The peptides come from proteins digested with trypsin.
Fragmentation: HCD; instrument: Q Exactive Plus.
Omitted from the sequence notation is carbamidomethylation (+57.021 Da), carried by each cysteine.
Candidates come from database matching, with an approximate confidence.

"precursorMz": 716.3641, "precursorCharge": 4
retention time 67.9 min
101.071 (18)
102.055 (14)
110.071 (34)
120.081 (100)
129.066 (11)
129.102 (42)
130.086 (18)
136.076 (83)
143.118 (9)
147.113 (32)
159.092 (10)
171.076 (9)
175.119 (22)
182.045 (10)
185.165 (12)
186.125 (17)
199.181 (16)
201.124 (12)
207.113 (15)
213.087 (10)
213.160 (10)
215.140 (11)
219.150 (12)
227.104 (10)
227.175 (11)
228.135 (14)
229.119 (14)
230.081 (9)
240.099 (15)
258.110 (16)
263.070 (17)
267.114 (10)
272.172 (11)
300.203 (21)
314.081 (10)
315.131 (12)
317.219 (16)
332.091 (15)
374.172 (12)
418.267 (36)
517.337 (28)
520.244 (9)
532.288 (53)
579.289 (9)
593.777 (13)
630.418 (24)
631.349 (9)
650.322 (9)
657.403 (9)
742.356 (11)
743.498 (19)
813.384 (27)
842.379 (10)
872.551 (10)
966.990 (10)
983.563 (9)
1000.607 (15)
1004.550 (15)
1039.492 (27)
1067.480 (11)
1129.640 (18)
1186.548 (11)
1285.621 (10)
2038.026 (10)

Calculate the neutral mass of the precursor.
The value is 2861.427 Da, the product of (m/z − 1.00728) and 4.

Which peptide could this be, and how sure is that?
YAAIHADAPEFVDM(+15.99)SVEQEILVTGIK
Reliability: high

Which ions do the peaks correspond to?
120.081 imm(F)
136.076 imm(Y)
129.102 y1-H2O
418.267 y4
110.071 imm(H)
147.113 y1
517.337 y5
1039.492 b10
813.384 b8
630.418 y6
743.498 y7
1129.640 y10
101.071 imm(Q)
130.086 y1-NH3
263.070 int DM(+15.99)
258.110 int EQ
317.219 y3
199.181 int IL-CO
1000.607 y9
240.099 int EQ-H2O
207.113 a2
229.119 int VE
102.055 imm(E)
593.777 b11++
201.124 y4-NH3++
185.165 int LV-CO
374.172 int PEF
227.175 int IL
1186.548 b11
742.356 b7
213.160 int LV
872.551 y8
227.104 int PE
1285.621 b12
520.244 b10++
983.563 y9-NH3

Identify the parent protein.
ATP synthase subunit beta (F6KMX5), residues 61 to 86.

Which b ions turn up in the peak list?
b7, b8, b10, b11 and b12.